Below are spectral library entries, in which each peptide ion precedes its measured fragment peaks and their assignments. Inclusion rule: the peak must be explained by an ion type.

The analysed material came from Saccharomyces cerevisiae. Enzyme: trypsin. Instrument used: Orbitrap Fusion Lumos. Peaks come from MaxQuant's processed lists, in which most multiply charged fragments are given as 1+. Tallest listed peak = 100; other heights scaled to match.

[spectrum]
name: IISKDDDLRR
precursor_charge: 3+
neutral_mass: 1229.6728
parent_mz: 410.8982
199.181 | 24 = a2
201.124 | 1 = internal IS
214.142 | 2 = y3-NH3++
216.134 | 5 = internal SK
222.656 | 26 = y3++
227.176 | 2 = b2
331.161 | 2 = internal SKD
427.279 | 2 = y3-NH3
444.247 | 1 = internal ISKD
444.305 | 3 = y3
446.189 | 2 = internal SKDD
493.756 | 5 = y8-H2O++
559.332 | 8 = y4
656.351 | 1 = y5-H2O
657.336 | 2 = y5-NH3
674.359 | 16 = y5
772.361 | 10 = y6-NH3
787.384 | 2 = b7
789.388 | 8 = y6
917.482 | 8 = y7
987.493 | 9 = y8-NH3
1004.514 | 100 = y8
1099.579 | 5 = y9-H2O
1117.599 | 38 = y9
P(correct): 99%